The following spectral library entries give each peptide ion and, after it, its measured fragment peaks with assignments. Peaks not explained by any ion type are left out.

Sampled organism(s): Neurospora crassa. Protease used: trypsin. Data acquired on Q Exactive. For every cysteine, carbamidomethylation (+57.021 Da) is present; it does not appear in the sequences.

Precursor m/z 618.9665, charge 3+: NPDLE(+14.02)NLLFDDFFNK
120.081,"1.00" (immonium F)
129.102,"0.28" (y1-H2O)
130.086,"0.05" (y1-NH3)
147.113,"0.08" (y1)
195.077,"0.04" (b2-NH3)
200.139,"0.04" (int. NL-CO)
201.124,"0.08" (int. DL-CO)
212.103,"0.12" (b2)
213.087,"0.06" (int. PD)
228.135,"0.04" (int. NL)
229.118,"0.09" (int. DL)
235.107,"0.09" (int. FD-CO)
244.130,"0.07" (y2-NH3)
258.108,"0.04" (int. E(+14.02)N)
261.156,"0.19" (y2)
263.102,"0.09" (int. FD)
309.118,"0.05" (b3-H2O)
326.171,"0.07" (int. PDL)
327.128,"0.04" (b3)
378.129,"0.27" (int. FDD)
408.225,"0.10" (y3)
423.186,"0.04" (b4-NH3)
440.215,"0.13" (b4)
555.292,"0.15" (y4)
566.247,"0.10" (b5-NH3)
583.275,"0.14" (b5)
670.314,"0.09" (y5)
680.284,"0.08" (b6-NH3)
696.352,"0.04" (int. PDLE(+14.02)NL)
697.312,"0.18" (b6)
785.343,"0.11" (y6)
793.374,"0.06" (b7-NH3)
810.396,"0.09" (b7)
932.412,"0.16" (y7)
How sure: 0.90